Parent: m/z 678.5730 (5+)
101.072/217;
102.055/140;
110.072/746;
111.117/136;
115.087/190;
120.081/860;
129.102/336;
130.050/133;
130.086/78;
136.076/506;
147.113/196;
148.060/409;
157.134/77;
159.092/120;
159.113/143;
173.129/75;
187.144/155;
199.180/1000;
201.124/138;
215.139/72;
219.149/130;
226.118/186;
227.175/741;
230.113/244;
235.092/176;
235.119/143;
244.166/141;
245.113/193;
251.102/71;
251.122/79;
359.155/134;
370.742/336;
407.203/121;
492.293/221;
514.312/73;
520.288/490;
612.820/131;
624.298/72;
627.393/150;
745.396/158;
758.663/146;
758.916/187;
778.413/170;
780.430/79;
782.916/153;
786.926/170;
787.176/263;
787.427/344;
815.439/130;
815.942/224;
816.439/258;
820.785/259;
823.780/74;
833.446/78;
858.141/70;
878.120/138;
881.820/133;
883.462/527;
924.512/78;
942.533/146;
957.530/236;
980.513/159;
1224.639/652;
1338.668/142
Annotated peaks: 147.113 [y1], 244.166 [y2], 514.312 [y4], 627.393 [y5], 370.742 [y6(2+)], 942.533 [y8], 858.141 [y22(3+)], 881.820 [y23(3+)], 924.512 [y24(3+)], 407.203 [b3], 520.288 [b4], 745.396 [b6], 816.439 [b7], 778.413 [b20(3+)], 883.462 [b23(3+)], 129.102 [y1-H2O], 130.086 [y1-NH3], 492.293 [a4], 101.072 [immonium Q], 120.081 [immonium F], 136.076 [immonium Y]
Proposed peptide: RYSIPQAIFAQRVLC[Carbamidomethyl]RSQGTLSDLLRNPK via the M+1 peak [moderate]; alternatively RYSIPQAIFAQ[Deamidated]RVLC[Carbamidomethyl]RSQGTLSDLLRNPK [very weak]

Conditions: The sample derives from Homo sapiens. Recorded for this sample: material: cells; method: Q Exactive LC-MS/MS. Fragment ions were generated by HCD.